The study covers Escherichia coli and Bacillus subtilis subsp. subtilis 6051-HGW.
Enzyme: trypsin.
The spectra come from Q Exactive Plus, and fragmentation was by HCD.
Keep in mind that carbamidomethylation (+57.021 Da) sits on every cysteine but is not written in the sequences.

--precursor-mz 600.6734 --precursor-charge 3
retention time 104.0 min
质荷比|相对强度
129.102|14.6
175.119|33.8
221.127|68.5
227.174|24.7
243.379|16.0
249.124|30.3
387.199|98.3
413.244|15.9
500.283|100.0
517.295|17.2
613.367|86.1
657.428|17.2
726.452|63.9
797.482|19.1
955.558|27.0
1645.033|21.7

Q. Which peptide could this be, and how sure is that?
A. TFNIAGLQASAIIIPDR [confident, 99%]

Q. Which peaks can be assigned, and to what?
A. 175.119 = y1 | 221.127 = a2 | 227.174 = internal II | 249.124 = b2 | 387.199 = y3 | 500.283 = y4 | 613.367 = y5 | 726.452 = y6 | 797.482 = y7 | 955.558 = y9